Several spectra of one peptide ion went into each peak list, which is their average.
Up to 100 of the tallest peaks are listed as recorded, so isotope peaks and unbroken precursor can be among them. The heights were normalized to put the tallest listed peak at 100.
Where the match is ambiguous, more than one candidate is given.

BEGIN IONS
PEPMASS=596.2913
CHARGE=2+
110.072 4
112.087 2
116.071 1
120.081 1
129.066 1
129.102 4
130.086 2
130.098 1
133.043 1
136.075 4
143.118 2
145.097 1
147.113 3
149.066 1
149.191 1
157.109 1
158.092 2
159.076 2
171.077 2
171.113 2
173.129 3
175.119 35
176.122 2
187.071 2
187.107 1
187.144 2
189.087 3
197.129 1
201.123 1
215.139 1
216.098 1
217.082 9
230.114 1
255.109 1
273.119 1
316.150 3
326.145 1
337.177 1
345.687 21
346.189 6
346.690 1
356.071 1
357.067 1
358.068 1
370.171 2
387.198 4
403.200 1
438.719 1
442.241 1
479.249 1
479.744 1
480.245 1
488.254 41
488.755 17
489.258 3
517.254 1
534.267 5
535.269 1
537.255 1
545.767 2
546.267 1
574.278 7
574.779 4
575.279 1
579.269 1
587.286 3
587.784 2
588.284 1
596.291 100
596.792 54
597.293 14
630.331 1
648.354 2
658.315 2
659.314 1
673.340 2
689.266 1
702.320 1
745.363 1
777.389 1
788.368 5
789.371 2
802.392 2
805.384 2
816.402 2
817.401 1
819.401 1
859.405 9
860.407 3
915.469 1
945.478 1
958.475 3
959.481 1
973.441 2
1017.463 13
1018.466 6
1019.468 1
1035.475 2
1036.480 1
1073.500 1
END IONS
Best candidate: TDVADRFPDR
Probability: 99%
Modifications: none
Theoretical neutral mass: 1190.5680 Da
Intensity explained: 82%
Source protein: Glycerophosphodiester phosphodiesterase, periplasmic (glpQ, P09394)
Taxon: Escherichia coli
Order not shown by the fragments: A4-D5, P8-D9
What each peak is: precursor^2 = 596.291; precursor^2+i = 596.792; y(8)^2 = 488.254; y(1) = 175.119; y(5)^2 = 345.687; y(8)^2+i = 488.755; precursor^2+2i = 597.293; b(9) = 1017.463; b(2) = 217.082; y(7)-17 = 859.405; b(9)+i = 1018.466; y(5)^2+i = 346.189; y(4) = 534.267; b(3) = 316.150; y(7)-17+i = 860.407; y(8)^2+2i = 489.258; y(8)-17 = 958.475; precursor-18^2 = 587.286; a(2) = 189.087; precursor-18^2+i = 587.784; b(6) = 658.315; AD internal = 187.071; AD-28 internal = 159.076; y(1)-17 = 158.092; y(5)-17 = 673.340; R-17 immonium = 112.087; y(1)+i = 176.122; VA-28 internal = 143.118; y(3)-17 = 370.171; VA internal = 171.113; y(9)^2 = 545.767; b(7) = 805.384; y(8)-17^2 = 479.744; y(7)^2 = 438.719; y(8)-17+i = 959.481; b(9)+2i = 1019.468; y(4)+i = 535.269; precursor-18^2+2i = 588.284; F immonium = 120.081; y(9)-17 = 1073.500; a(7) = 777.389; y(5)^2+2i = 346.690; y(1)-18 = 157.109; y(8)-18^2 = 479.249; y(9)-17^2 = 537.255; y(9)^2+i = 546.267; y(5)-17^2 = 337.177; VADR internal = 442.241; y(2)-17 = 273.119; y(8)-17^2+i = 480.245; b(6)+i = 659.314

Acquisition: The sample was taken from Escherichia coli. Fragment ions were generated by HCD.